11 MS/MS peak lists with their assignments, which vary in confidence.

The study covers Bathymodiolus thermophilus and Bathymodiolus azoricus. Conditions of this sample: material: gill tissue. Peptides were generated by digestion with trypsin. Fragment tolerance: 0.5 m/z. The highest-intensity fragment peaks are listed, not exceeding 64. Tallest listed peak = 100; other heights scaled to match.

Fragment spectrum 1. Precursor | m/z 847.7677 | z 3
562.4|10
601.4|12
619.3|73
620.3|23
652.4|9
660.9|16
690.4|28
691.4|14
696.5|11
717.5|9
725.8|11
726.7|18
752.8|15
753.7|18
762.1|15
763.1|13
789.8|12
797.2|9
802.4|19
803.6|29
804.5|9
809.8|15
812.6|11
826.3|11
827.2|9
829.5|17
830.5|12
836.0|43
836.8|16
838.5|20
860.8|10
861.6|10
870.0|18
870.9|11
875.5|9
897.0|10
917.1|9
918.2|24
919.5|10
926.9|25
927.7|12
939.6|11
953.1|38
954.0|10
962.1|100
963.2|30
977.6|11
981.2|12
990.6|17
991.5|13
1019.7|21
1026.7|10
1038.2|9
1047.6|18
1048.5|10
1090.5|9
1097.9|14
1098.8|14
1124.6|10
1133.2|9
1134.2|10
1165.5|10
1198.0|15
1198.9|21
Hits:
1. Q(deam)AQTQAGTHTVTIIATDIAGNTAEK - 60%
2. QAQ(deam)TQAGTHTVTIIATDIAGNTAEK - 20%
3. QAQTQ(deam)AGTHTVTIIATDIAGNTAEK - 15%
Positional isomers that this scan does not fully resolve.
Fragment ions, assuming the first:
  962.1 b19++
  619.3 y6
  953.1 b19-H2O++
  803.6 y8 or b16-H2O++
  690.4 y7
  620.3 y6 M+1
  1019.7 y10
  726.7 b14++
  870.0 b17++
  1047.6 b21++ or y21-H2O++
  990.6 b20++
  809.8 y16++
  762.1 b15++
  691.4 y7 M+1
  812.6 b16++
  562.4 y5
  1090.5 y11

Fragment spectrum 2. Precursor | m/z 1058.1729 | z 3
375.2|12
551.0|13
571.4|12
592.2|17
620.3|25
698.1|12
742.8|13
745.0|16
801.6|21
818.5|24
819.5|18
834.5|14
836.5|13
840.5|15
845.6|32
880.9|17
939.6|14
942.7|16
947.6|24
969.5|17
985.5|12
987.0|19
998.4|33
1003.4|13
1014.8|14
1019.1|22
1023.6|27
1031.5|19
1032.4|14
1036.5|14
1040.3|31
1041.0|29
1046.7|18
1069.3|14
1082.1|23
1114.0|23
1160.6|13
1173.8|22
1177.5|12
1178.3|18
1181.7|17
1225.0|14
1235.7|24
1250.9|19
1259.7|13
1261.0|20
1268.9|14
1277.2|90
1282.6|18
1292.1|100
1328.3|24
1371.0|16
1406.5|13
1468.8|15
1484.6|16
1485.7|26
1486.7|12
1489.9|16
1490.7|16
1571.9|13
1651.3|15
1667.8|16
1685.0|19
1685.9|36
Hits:
1. QSFSGISDNLSNYASLNGGSLLQN(deam)ITDNNK - 35%
2. QSFSGISDNLSNYASLNGGSLLQNITDN(deam)NK - 15%
3. QSFSGISDNLSNYASLNGGSLLQNITDNN(deam)K - 15%
4. QSFSGISDNLSNYASLN(deam)GGSLLQNITDNNK - 15%
Positional isomers that this scan does not fully resolve.
Fragment ions, assuming the first:
  1292.1 b25++
  1277.2 y24++
  947.6 y8
  1114.0 b22++
  1173.8 y10
  1019.1 y19++
  801.6 y15++ or y7-H2O
  1261.0 y11
  1250.9 b12
  1685.0 b16
  880.9 y17++
  745.0 y14++
  1571.9 b15
  375.2 y3

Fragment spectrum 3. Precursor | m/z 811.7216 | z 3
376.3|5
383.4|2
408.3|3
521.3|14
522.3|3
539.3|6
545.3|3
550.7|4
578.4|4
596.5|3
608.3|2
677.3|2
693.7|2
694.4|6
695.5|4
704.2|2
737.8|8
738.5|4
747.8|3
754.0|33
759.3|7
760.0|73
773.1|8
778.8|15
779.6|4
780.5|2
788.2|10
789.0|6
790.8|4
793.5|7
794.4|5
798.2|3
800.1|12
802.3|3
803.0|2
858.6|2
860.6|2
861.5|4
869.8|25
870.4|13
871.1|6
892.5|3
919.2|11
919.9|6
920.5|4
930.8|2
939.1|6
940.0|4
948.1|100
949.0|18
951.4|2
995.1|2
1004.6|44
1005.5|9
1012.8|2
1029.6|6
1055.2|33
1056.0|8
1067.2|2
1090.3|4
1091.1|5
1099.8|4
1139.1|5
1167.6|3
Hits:
1. VGPATLGVYTSGDDAHSTNVN(deam)ASAK - 55%
2. VGPATLGVYTSGDDAHSTN(deam)VNASAK - 40%
Positional isomers that this scan does not fully resolve.
Fragment ions, assuming the first:
  948.1 y19++
  760.0 y23+++
  1004.6 y20++
  1055.2 y21++
  869.8 y17++
  778.8 y24+++
  521.3 b6-H2O
  919.2 y18++
  788.2 y16++ or y8-NH3
  773.1 y24-H2O+++ or y24-NH3+++
  539.3 b6
  376.3 y4
  1139.1 y23++
  522.3 b6-H2O M+1
  1167.6 y24++
  892.5 y9
  608.3 y12++
  704.2 y7

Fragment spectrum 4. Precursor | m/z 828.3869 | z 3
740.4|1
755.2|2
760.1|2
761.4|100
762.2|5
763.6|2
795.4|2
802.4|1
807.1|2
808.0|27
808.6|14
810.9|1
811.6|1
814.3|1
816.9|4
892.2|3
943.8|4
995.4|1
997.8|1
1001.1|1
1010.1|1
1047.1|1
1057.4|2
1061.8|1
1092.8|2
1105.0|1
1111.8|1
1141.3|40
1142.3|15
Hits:
1. TTPANIEEFLKESMEN(deam)GDSLEK - 60%
2. TTPAN(deam)IEEFLKESMENGDSLEK - 5%
Positional isomers that this scan does not fully resolve.
Fragment ions, assuming the first:
  761.4 y20+++
  1141.3 y20++
  943.8 y16++
  892.2 y8
  1057.4 y18++

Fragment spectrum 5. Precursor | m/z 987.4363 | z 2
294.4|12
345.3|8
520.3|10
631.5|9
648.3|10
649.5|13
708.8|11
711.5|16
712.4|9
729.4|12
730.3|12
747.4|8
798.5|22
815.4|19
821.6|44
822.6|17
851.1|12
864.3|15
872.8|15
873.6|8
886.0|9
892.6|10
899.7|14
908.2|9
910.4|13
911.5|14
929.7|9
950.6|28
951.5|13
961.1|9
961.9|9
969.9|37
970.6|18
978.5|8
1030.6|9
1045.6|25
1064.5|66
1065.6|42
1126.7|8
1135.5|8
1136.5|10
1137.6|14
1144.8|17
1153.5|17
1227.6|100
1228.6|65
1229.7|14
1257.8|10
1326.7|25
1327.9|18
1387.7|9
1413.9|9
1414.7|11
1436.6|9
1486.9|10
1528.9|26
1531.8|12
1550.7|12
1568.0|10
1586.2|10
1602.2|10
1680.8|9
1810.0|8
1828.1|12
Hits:
1. DNDTN(deam)SVYNEGDELIFK - 95%
Fragment ions:
  1227.6 y10
  1064.5 y9
  1228.6 y10 M+1
  821.6 y7
  1065.6 y9 M+1
  950.6 y8
  1528.9 y13
  1326.7 y11
  815.4 y14++
  822.6 y7 M+1
  1153.5 b10
  951.5 y8 M+1
  649.5 y5
  910.4 b8
  729.4 b7-H2O
  294.4 y2
  1550.7 b14-NH3
  648.3 b6
  1136.5 b10-NH3
  892.6 b8-H2O
  520.3 y4
  1413.9 y12
  1436.6 b13-H2O
  1680.8 b15
  631.5 y5-H2O or b6-NH3
  978.5 prec-H2O++
  1135.5 b10-H2O
  1810.0 b16-H2O
  345.3 b3
  747.4 b7

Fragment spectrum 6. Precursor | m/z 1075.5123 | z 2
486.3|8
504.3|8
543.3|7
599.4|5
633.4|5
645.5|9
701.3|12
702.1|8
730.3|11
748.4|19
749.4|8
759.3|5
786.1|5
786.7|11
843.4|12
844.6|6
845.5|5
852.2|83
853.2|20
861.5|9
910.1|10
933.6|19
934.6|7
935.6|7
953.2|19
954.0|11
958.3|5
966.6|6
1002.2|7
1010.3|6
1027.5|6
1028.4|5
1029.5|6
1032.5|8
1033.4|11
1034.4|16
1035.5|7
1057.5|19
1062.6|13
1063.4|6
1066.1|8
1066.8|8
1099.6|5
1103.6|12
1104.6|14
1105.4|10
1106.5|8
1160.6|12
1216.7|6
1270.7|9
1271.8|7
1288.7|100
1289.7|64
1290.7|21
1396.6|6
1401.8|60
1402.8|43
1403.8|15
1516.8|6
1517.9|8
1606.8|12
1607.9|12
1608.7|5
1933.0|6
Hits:
1. MLSDGEDLPEEFSRPEVAK picked at isotope +1 - 99%
Fragment ions:
  1288.7 y11
  852.2 y15++
  1289.7 y11 M+1
  1401.8 y12
  1402.8 y12 M+1
  933.6 y8
  748.4 b7
  953.2 y17++
  1062.6 y9
  701.3 y12++
  843.4 b8-H2O
  1606.8 b14
  1607.9 b14 M+1
  730.3 b7-H2O
  1270.7 y11-H2O
  861.5 b8
  749.4 b7 M+1
  504.3 b5
  1066.1 prec-H2O++
  486.3 b5-H2O
  934.6 y8 M+1
  1002.2 b18++
  543.3 y5
  966.6 b17++
  1516.8 y13
  1063.4 y9 M+1
  1216.7 b11
  633.4 b6

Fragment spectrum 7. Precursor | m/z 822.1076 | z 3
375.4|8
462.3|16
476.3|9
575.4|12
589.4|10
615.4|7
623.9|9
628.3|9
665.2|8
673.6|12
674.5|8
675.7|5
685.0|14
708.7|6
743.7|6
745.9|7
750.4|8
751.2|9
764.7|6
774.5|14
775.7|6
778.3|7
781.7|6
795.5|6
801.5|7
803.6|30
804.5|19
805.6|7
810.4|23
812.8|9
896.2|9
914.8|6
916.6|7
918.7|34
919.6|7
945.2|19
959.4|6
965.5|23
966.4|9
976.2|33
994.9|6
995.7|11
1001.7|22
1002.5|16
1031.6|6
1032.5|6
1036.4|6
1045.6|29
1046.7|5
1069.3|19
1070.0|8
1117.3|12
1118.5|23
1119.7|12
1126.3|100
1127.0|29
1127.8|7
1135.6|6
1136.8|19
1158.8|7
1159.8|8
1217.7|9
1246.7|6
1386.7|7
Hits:
1. LVNWDPVLHTAVSDLEVISVEK picked at isotope +1 - 98%
Fragment ions:
  1126.3 y20++
  918.7 y17++
  976.2 y18++
  803.6 y7
  1118.5 y10
  1001.7 b18++
  804.5 y7 M+1
  945.2 b17++
  1069.3 y19++
  462.3 y4
  774.5 b14++
  575.4 y5
  673.6 b12++
  1117.3 y20-H2O++
  628.3 b5
  751.2 y20+++
  1217.7 y11
  623.9 b11++
  375.4 y3
  916.6 y8
  1031.6 y9
  1246.7 b11

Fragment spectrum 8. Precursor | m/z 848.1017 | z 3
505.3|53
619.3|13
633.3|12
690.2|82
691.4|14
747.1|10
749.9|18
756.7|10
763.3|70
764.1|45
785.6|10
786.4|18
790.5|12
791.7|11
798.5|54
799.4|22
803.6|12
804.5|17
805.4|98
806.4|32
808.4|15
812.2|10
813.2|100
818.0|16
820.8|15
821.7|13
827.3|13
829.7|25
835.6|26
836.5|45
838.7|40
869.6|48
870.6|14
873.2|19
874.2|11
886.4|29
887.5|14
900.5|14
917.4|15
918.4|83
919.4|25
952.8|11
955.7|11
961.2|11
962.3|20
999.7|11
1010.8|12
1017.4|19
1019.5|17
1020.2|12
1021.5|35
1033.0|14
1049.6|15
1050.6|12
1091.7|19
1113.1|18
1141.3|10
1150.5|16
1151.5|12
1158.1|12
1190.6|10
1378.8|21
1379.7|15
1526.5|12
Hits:
1. NPPPVPPVPPVTEGFVIN(deam)GENAGDK - 85%
Fragment ions:
  813.2 b16++
  805.4 y8
  918.4 y9
  690.2 y7 or b14++
  763.3 b15++
  798.5 b8
  505.3 b5
  869.6 b17++
  806.4 y8 M+1
  919.4 y9 M+1
  799.4 b8 M+1
  1378.8 b14
  1017.4 y10
  1091.7 b11
  873.2 y17++
  1019.5 y20++
  1379.7 b14 M+1
  633.3 y6
  955.7 b19++
  1141.3 b23++

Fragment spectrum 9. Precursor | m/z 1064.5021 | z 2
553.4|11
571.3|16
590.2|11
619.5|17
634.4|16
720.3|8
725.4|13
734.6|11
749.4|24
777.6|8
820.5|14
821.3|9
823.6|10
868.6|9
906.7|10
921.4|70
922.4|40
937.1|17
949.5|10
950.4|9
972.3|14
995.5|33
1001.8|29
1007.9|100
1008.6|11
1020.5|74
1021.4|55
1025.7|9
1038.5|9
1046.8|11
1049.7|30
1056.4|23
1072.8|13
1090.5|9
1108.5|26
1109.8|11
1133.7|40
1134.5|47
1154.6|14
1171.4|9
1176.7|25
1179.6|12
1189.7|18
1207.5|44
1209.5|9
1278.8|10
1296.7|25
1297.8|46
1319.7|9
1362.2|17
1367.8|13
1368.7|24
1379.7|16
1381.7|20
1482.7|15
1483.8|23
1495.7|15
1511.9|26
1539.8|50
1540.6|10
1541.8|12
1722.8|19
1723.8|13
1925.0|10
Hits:
1. SSDVSLGDAYIVTADDISN(deam)GK - 90%
Fragment ions:
  1020.5 y10
  921.4 y9
  1021.4 y10 M+1
  1539.8 y15
  1207.5 b12
  1133.7 y11
  922.4 y9 M+1
  995.5 b10
  1108.5 b11
  1296.7 y12
  749.4 y7
  1722.8 b17
  571.3 b6-H2O
  634.4 y6
  1379.7 b14
  1482.7 y14
  820.5 y8
  1367.8 y13
  1723.8 b17 M+1
  1179.6 a12
  1925.0 b19
  821.3 y8 M+1
  1090.5 b11-H2O

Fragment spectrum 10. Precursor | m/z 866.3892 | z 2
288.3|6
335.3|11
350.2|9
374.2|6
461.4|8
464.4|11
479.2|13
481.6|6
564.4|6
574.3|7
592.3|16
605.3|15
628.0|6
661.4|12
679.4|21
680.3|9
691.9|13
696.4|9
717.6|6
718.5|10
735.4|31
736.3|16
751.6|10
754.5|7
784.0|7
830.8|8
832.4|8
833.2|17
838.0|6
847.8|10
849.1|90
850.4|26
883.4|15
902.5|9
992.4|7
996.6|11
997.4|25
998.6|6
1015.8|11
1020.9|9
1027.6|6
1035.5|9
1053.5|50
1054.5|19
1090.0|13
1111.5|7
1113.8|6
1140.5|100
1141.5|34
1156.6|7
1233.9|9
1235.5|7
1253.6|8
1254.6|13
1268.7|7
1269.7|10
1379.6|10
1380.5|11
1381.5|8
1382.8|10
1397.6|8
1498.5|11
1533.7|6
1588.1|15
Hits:
1. DSFEISGFNN(deam)GVETSK - 50%
Fragment ions:
  1140.5 y11
  1053.5 y10
  1141.5 y11 M+1
  735.4 y7
  997.4 b9
  679.4 b6
  1054.5 y10 M+1
  592.3 b5
  883.4 b8
  479.2 b4
  691.9 y13++
  661.4 b6-H2O
  464.4 y4
  996.6 y9
  1380.5 b13-NH3
  1498.5 b14
  335.3 y3
  1382.8 y13
  1379.6 b13-H2O
  1035.5 y10-H2O
  350.2 b3
  680.3 b6 M+1
  1381.5 b13-NH3 M+1
  832.4 y8-NH3
  1253.6 y12
  1397.6 b13
  1235.5 y12-H2O
  574.3 b5-H2O
  1268.7 b12
  564.4 a5
  998.6 b9 M+1

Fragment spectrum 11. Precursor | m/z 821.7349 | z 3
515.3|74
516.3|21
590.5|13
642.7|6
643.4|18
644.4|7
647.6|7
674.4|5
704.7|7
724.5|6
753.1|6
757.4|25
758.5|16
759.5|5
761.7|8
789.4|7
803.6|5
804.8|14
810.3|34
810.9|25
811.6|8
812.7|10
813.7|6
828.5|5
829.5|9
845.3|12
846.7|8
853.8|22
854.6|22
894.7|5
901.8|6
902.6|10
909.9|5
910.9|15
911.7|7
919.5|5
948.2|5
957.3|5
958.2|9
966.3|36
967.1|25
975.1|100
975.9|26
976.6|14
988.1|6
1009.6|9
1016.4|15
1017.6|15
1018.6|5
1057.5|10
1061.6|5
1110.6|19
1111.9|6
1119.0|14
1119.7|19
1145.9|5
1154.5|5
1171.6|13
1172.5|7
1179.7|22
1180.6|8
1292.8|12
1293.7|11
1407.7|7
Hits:
1. LIDFLREEYINN(deam)NANQPNER - 40%
2. LIDFLREEYIN(deam)NNANQPNER - 35%
3. LIDFLREEYINNN(deam)ANQPNER - 20%
Positional isomers that this scan does not fully resolve.
Fragment ions, assuming the first:
  975.1 b16++
  515.3 y4
  757.4 y6
  1179.7 b9
  853.8 y14++ or b14++
  516.3 y4 M+1
  643.4 y5
  910.9 b15++
  1119.0 y18++
  590.5 b9++
  1171.6 y10
  1292.8 b10
  1293.7 b10 M+1
  1057.5 y9
  761.7 b12++
  1180.6 b9 M+1
  644.4 y5 M+1
  1172.5 y10 M+1
  988.1 y16++
  724.5 y12++
  828.5 y7
  1061.6 y17++
  1154.5 y10-NH3